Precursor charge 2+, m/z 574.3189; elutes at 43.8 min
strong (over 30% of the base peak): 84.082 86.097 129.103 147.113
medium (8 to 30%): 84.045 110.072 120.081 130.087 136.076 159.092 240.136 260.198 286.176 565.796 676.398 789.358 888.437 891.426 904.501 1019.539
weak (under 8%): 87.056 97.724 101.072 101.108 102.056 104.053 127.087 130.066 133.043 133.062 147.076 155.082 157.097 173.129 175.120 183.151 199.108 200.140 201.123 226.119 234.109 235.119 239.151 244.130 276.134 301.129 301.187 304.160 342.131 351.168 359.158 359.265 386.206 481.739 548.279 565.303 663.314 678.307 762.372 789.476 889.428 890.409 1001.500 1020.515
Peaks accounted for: 84.045: immonium E-H2O, 84.082: immonium K-NH3, 86.097: immonium L/I, 101.108: a1, 102.056: immonium E, 129.103: y1-H2O, 130.087: y1-NH3, 147.113: y1, 226.119: b2-H2O, 244.130: b2, 260.198: y2, 286.176: y5-H2O^2, 342.131: b3-NH3, 359.158: b3, 359.265: y3, 565.303: precursor-H2O^2, 565.796: precursor-NH3^2, 676.398: y6, 789.358: b7, 789.476: y7, 888.437: b8, 904.501: y8, 1001.500: b9, 1019.539: y9
Peptide: KDDLSTEVIK (99%)
PTMs: none
Precursor mass error: +8.7 ppm
Intensity explained: 66%
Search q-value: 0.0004
Organism: Nematostella vectensis
Observed mass: 1146.623 Da
Stretches of unproven order: S5-E7

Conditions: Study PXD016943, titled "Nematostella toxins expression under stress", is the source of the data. The material is from Nematostella vectensis. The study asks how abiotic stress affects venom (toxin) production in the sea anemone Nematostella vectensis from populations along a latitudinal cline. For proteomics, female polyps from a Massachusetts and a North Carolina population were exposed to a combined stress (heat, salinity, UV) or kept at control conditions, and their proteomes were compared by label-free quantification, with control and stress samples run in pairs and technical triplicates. Experimental condition: material: whole polyps (3 females pooled); strain: North Carolina population; treatment: control (20 °C, normal conditions). Cleaved with trypsin. Recorded with HCD fragmentation (instrument: Q Exactive).